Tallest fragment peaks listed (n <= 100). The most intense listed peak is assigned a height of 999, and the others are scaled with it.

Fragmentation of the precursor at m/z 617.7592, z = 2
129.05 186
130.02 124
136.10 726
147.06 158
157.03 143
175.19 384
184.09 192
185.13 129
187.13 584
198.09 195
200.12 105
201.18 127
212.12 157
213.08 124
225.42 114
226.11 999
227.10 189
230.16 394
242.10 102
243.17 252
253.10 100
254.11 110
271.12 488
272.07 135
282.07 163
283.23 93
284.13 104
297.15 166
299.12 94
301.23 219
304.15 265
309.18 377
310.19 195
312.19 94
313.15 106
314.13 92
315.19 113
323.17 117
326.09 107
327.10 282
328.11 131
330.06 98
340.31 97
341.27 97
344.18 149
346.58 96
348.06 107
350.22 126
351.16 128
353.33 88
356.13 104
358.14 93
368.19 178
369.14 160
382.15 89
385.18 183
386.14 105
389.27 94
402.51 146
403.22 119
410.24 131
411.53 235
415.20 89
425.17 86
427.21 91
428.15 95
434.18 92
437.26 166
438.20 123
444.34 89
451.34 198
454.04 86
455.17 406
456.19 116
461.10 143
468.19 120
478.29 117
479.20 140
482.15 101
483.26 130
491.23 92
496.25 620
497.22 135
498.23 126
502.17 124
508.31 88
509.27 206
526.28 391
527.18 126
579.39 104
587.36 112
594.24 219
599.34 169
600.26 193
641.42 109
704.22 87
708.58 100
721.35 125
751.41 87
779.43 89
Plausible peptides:
- NS[Phospho]SPQPQTQAP 0.80
- NSSPQPQT[Phospho]QAP 0.10
- NSS[Phospho]PQPQTQAP 0.05
From protein: Purkinje cell protein 2 (Pcp2, P12660)
Organism: Mus musculus
Measured neutral mass: 1233.504 Da
Ion assignments under the best match:
184.09,b2-H3PO4
187.13,y2
254.11,a2
271.12,b3-H3PO4
282.07,b2
315.19,y3
351.16,b3-H2O
368.19,b4-H3PO4
496.25,b5-H3PO4
497.22,b5-H3PO4 iso1
594.24,b5
641.42,y6
721.35,b7-H3PO4

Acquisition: Taxonomy: Mus musculus. Instrument: Orbitrap Fusion Lumos. Fragments were measured at unit resolution, so match them within 0.5 m/z.